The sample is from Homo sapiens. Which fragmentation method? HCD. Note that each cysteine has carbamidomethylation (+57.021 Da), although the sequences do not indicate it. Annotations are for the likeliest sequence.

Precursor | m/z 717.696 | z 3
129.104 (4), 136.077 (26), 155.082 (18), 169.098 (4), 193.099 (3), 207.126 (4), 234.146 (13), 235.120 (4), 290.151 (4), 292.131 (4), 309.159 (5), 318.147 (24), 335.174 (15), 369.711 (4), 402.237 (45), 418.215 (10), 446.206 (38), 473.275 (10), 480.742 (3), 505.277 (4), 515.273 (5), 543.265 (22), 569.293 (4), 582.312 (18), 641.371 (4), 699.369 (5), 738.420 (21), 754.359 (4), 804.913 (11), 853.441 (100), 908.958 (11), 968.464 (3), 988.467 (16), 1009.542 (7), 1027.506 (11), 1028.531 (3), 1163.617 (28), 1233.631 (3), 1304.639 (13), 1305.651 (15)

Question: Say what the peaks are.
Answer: 234.146 = y2, 402.237 = y4, 473.275 = y5, 641.371 = y7, 738.420 = y8, 369.711 = y8++, 1009.542 = y11, 505.277 = y11++, 1163.617 = y13, 582.312 = y13++, 699.369 = y15++, 804.913 = y17++, 853.441 = y18++, 1027.506 = y21++, 155.082 = b2, 318.147 = b3, 446.206 = b4, 543.265 = b5, 754.359 = b7, 988.467 = b9, 129.104 = y1-H2O, 908.958 = y19-NH3++, 290.151 = a3, 169.098 = PA internal, 207.126 = PH-CO internal, 235.120 = PH internal, 292.131 = YQ internal, 309.159 = PPN internal, 136.077 = imm. Y

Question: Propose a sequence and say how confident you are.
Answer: PGYQPPNPHPGPSSPPAAPASK
Certainty: 99%

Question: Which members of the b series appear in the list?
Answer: b2, b3, b4, b5, b7 and b9.

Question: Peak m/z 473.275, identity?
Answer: m/z 473.275 is y5: the last 5 residues (APASK), charge 1+.

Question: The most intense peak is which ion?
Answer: m/z 853.441 = y18++; the last 18 residues (PPNPHPGPSSPPAAPASK), charge 2+.